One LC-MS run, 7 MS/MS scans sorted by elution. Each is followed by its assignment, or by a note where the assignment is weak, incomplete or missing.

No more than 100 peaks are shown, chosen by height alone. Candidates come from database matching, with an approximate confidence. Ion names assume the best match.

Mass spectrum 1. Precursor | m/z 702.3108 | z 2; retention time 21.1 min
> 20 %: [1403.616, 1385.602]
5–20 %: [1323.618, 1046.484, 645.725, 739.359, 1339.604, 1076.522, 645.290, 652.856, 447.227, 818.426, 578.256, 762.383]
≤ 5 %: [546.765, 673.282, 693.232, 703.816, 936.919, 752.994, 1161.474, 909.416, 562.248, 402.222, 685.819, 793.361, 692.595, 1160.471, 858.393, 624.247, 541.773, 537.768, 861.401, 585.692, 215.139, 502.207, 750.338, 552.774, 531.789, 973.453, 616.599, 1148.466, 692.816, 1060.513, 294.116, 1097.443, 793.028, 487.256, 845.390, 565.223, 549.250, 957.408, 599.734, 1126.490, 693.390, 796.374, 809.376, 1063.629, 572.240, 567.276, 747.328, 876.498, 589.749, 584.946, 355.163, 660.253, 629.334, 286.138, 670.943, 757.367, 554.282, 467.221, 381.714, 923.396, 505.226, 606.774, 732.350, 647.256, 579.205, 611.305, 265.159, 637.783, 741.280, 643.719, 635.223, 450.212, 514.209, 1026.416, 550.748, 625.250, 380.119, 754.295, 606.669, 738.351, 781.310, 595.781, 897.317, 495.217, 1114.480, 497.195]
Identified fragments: {"215.139": "a2", "447.227": "y4", "467.221": "a4", "495.217": "b4", "562.248": "y5", "572.240": "y10-18^2", "578.256": "b5-64", "624.247": "b5-18", "625.250": "b5-18 M+1", "637.783": "y11^2", "762.383": "y7", "909.416": "y8", "957.408": "b8", "1046.484": "y9", "1097.443": "b10-18", "1161.474": "y10", "1403.616": "precursor"}
Candidate sequences:
- ELN(deam)HM(ox)LSDTGNR	55%

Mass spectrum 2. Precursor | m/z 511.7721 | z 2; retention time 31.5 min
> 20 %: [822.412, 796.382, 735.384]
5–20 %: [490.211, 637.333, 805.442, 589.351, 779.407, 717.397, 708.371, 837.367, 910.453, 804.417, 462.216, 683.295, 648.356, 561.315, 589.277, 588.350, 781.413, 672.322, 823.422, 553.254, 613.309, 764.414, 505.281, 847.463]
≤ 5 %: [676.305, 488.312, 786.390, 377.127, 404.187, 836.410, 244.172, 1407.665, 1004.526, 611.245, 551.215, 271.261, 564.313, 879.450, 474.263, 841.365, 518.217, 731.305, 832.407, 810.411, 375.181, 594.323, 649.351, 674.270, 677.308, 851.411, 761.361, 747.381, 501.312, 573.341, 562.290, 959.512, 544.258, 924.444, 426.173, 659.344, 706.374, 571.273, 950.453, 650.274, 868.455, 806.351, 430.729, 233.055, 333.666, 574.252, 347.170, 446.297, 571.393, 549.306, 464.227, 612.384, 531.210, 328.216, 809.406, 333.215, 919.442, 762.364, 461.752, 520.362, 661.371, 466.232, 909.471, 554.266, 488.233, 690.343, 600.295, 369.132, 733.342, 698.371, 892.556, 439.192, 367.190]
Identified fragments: {"333.215": "y3", "375.181": "b4", "377.127": "int(SSSD)", "446.297": "y4", "462.216": "b5", "561.315": "y5", "648.356": "y6", "672.322": "b7-18", "690.343": "b7", "735.384": "y7", "804.417": "y8-18", "822.412": "y8", "823.422": "y8 M+1"}
Candidate sequences:
- SISSSDLVSK	99%

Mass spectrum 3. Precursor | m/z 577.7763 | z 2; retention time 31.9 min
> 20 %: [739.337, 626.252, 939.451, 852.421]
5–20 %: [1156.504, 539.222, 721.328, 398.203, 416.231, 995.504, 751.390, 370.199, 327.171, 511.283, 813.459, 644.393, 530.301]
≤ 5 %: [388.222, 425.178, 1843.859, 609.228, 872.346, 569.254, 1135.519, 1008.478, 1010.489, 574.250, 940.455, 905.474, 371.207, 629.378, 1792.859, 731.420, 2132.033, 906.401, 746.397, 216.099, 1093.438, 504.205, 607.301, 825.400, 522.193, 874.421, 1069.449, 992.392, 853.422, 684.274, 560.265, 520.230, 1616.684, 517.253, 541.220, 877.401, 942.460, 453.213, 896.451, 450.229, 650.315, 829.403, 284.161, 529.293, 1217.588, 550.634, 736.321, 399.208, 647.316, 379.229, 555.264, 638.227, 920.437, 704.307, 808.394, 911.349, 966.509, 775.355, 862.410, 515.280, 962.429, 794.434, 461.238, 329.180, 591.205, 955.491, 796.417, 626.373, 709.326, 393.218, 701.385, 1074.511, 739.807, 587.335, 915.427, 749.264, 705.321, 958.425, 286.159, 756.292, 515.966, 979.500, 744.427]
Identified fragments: {"216.099": "b3", "329.180": "int(GASL)", "398.203": "b5-18", "399.208": "b5-18 M+1", "425.178": "y3", "511.283": "b6-18", "522.193": "y4-17", "529.293": "b6", "539.222": "y4", "609.228": "y5-17", "626.252": "y5", "721.328": "y6-18", "739.337": "y6", "852.421": "y7", "853.422": "y7 M+1", "939.451": "y8", "940.455": "y8 M+1", "962.429": "b10-18", "1010.489": "y9"}
Candidate sequences:
- SGASLLSNM(diox)SR	85%

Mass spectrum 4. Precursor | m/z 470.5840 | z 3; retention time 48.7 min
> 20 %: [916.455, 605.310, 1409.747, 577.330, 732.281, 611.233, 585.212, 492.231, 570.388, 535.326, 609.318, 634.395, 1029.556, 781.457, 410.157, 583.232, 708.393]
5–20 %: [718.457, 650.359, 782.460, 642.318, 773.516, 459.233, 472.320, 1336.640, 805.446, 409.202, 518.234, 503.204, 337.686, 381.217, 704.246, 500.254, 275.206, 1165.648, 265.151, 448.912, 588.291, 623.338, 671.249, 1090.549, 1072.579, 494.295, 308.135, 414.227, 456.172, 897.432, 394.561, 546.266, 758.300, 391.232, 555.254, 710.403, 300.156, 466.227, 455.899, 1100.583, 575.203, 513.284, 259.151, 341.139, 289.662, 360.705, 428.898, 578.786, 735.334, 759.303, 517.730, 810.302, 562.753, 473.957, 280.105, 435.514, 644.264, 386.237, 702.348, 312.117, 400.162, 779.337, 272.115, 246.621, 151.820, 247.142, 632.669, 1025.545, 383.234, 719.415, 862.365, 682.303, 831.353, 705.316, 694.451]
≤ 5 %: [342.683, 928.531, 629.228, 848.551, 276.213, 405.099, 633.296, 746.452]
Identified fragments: {"246.621": "b4^2", "300.156": "int(DIA)", "308.135": "a3", "342.683": "b6-18^2", "381.217": "y3", "492.231": "b4", "494.295": "y4", "588.291": "b5-17", "605.310": "b5", "609.318": "y5", "708.393": "y6", "805.446": "y7", "916.455": "b8", "1029.556": "b9", "1100.583": "b10", "1409.747": "precursor"}
Candidate sequences:
- (pyro)-ESHRLPVDIAYK	65%

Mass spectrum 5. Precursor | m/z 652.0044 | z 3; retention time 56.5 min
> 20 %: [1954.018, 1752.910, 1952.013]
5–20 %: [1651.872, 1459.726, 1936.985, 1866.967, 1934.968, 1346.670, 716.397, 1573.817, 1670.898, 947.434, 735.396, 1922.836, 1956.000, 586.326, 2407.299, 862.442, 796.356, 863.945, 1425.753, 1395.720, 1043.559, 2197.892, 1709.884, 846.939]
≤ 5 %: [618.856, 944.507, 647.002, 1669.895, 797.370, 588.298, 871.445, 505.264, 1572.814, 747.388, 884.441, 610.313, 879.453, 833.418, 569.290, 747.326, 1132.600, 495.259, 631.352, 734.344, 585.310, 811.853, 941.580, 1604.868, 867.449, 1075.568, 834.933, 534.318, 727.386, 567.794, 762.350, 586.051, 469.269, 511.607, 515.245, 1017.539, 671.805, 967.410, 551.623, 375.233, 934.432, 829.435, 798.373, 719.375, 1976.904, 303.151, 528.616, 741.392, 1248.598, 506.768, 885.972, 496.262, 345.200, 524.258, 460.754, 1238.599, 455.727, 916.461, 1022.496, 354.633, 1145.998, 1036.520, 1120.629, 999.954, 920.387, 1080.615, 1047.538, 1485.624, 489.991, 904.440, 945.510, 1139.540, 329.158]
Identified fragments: {"495.259": "b5", "496.262": "b5 M+1", "569.290": "y5-17", "586.326": "y5", "862.442": "b9-17", "879.453": "b9", "885.972": "y16^2", "904.440": "b17^2", "947.434": "y8", "1346.670": "y12", "1459.726": "y13", "1572.814": "y14", "1651.872": "y15-18", "1669.895": "y15", "1752.910": "y16-18", "1866.967": "y17-18"}
Candidate sequences:
- S(-h2o)NTPILVDGKDVM(ox)PEVNK	70%
- SNT(-h2o)PILVDGKDVM(ox)PEVNK	15%
The peaks do not settle the modification site.

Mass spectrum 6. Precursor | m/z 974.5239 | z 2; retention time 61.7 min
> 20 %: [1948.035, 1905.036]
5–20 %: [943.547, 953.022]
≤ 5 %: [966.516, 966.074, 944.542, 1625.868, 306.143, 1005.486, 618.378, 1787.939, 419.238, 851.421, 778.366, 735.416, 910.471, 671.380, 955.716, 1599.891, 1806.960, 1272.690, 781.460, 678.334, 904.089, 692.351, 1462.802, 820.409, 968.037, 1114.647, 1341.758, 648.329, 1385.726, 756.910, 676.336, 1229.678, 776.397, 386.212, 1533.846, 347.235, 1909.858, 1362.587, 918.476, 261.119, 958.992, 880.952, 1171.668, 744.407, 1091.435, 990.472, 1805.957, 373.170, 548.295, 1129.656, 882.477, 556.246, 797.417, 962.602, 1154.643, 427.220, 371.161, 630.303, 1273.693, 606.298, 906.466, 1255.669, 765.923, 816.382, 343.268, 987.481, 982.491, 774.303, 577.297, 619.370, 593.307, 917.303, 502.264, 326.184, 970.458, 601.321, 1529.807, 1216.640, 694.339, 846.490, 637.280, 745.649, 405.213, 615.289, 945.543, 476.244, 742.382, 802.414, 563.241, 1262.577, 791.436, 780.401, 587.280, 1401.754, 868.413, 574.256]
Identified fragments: {"306.143": "b3", "618.378": "y5", "648.329": "a6", "676.336": "b6", "756.910": "y13-17^2", "816.382": "b8-18", "846.490": "y7", "943.547": "y8", "944.542": "y8 M+1", "945.543": "y8 M+2", "987.481": "b9-18", "1005.486": "b9", "1114.647": "y9", "1154.643": "y10-17", "1171.668": "y10", "1255.669": "y11-17", "1272.690": "y11", "1273.693": "y11 M+1", "1401.754": "y12", "1529.807": "y13", "1625.868": "y14-17", "1787.939": "y15-18", "1805.957": "y15", "1806.960": "y15 M+1", "1948.035": "precursor"}
Candidate sequences:
- AAYLQETGK(carb)PLDETLKK	40%

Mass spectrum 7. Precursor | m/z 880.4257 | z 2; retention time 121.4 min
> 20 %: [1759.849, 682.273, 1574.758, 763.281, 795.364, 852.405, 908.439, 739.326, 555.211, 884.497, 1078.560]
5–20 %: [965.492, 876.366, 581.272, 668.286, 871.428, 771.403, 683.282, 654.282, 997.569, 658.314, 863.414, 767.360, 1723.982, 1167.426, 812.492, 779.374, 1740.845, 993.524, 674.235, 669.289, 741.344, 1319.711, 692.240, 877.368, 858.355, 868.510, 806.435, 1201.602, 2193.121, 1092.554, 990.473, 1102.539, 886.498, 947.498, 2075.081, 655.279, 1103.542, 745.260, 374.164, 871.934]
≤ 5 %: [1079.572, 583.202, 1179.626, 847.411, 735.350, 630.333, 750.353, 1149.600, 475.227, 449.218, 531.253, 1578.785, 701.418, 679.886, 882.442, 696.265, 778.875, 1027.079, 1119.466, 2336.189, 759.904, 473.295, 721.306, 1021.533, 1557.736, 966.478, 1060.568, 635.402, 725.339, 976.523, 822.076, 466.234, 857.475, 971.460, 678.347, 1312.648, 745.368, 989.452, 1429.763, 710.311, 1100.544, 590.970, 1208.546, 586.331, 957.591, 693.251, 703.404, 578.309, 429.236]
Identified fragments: {"466.234": "y4", "555.211": "a5", "583.202": "b5", "654.282": "a6", "668.286": "y6", "669.289": "y6 M+1", "682.273": "b6", "683.282": "b6 M+1", "721.306": "y7-18", "739.326": "y7", "767.360": "a7", "778.875": "y14-18^2", "779.374": "y14-17^2", "795.364": "b7", "852.405": "y8", "871.428": "precursor-18^2", "871.934": "precursor-18^2 M+1", "908.439": "b8", "947.498": "y9-18", "965.492": "y9", "993.524": "a9", "1021.533": "b9", "1060.568": "y10-18", "1078.560": "y10", "1079.572": "y10 M+1", "1092.554": "b10", "1312.648": "y12-18", "1557.736": "y14-17", "1574.758": "y14", "1759.849": "precursor"}
Candidate sequences:
- GQPFEVLIIASDDGFK plus an aluminium ion in place of three protons (+23.958 Da), site not determined	90%

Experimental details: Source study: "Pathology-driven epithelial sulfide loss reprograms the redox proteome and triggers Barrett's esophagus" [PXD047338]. The sample originates from Homo sapiens. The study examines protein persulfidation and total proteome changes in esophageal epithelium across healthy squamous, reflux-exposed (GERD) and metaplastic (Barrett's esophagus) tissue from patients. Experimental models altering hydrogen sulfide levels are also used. Sample details: material: esophageal biopsy. The protease here was trypsin. Note that the instrument was timsTOF Pro 2.